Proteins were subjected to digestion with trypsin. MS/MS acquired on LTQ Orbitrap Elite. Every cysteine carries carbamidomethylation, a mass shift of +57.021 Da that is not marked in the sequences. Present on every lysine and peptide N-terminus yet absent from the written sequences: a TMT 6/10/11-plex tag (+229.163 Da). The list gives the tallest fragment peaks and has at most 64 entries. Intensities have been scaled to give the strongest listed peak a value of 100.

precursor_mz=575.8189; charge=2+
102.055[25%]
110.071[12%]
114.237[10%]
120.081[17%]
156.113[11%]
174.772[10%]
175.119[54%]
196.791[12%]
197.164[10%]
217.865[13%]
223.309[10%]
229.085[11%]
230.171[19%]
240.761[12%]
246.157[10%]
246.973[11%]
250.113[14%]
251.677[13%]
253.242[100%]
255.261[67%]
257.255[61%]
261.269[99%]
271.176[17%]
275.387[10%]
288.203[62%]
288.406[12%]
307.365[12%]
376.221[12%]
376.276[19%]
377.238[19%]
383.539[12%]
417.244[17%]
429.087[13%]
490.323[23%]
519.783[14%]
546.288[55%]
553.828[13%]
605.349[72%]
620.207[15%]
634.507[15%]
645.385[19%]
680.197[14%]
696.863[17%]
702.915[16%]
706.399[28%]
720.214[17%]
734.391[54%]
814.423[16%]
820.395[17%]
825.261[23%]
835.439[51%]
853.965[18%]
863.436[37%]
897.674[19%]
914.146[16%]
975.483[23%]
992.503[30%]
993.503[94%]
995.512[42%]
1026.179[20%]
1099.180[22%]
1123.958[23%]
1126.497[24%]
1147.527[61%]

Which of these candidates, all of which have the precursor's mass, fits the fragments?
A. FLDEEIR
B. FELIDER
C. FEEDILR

The answer is A. Matched b and y ions by option: 9 for A, 2 for B and 4 for C.

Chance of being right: 98%
Fragment assignments:
102.055 → E immonium
120.081 → F immonium
175.119 → y1
230.171 → cleaved tag
271.176 → y2-NH3
288.203 → y2
377.238 → b1
417.244 → y3
490.323 → b2
546.288 → y4
605.349 → b3
706.399 → a4
734.391 → b4
835.439 → a5
863.436 → b5